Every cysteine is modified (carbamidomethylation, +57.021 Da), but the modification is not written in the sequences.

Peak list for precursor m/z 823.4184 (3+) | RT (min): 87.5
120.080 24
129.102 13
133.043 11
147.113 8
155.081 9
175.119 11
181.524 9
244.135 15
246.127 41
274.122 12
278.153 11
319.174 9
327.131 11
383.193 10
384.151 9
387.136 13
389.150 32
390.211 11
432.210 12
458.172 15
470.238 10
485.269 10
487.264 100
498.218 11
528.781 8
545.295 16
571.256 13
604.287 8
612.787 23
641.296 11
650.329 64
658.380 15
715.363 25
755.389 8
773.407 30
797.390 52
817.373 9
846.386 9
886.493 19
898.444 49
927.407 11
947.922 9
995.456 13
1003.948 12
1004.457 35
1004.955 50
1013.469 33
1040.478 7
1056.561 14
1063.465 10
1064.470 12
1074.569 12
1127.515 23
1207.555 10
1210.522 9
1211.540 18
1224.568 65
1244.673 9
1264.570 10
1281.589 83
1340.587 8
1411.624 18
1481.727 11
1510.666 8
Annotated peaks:
120.08 immonium F
155.08 internal GP
175.12 y1
244.14 y5^2
319.17 y3
327.13 internal PND
384.15 internal GPND
390.21 y4
432.21 b4
470.24 y5-NH3
485.27 b9-H2O^2
487.26 y5
528.78 b10-H2O^2
545.30 b5
612.79 y11^2
641.30 y12^2
650.33 y6
658.38 b6
755.39 b7-H2O
773.41 b7
797.39 y7
886.49 b8
898.44 y8
995.46 y9-H2O
1013.47 y9
1056.56 b10-H2O
1074.57 b10
1127.52 y10
1224.57 y11
1244.67 b12
1264.57 y12-NH3
1281.59 y12
Assignment: TSKDIIDLTSLGPNDTFYPASGR (confidence 99%)
Calculated monoisotopic mass: 2467.2231 Da
Mass error: +4.2 ppm
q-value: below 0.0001
Protein match: DnaJ domain-containing protein (TGME49_232050, A0A125YZM0)
Protein positions: 284-306
Observed mass: 2467.233 Da

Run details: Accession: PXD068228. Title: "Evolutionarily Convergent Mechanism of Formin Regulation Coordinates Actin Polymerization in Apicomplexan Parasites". Sample origin: Toxoplasma gondii ME49. Sample conditions: strain: ME49; extract: in-gel tryptic digest. The protease here was trypsin. The data come from Orbitrap Eclipse.